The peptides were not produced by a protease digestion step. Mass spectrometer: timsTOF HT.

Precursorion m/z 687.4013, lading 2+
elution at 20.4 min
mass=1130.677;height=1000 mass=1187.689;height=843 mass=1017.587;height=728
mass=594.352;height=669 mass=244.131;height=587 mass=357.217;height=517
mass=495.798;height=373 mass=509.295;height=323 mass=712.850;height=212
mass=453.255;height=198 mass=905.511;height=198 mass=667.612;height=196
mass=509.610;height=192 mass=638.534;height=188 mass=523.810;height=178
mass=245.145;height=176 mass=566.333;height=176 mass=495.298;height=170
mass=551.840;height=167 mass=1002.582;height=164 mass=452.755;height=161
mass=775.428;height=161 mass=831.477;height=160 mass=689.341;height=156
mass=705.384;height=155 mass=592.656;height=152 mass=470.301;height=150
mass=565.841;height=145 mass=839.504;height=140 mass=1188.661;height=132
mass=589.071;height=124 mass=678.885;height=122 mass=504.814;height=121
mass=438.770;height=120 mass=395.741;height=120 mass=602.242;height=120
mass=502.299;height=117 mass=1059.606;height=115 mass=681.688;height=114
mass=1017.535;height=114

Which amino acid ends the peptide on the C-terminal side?
Alanine, A.

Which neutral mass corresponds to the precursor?
The calculation (m/z − 1.00728) × 2 returns 1372.788 Da.

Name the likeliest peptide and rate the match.
1. SVKGYRNVIIGPA 0.99

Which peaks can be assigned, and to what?
- 244.13: y_3
- 357.22: y_4
- 452.76: b_8++
- 470.30: y_5
- 509.30: b_9++
- 565.84: b_10++
- 594.35: b_11++
- 678.89: prec-NH3++
- 839.50: y_8
- 1002.58: y_9
- 1017.59: b_9
- 1059.61: y_10
- 1130.68: b_10
- 1187.69: b_11

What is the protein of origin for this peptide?
Protein-glutamine gamma-glutamyltransferase 2 (Tgm2, P21981), residues 674 to 686.

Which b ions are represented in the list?
b8, b9, b10 and b11.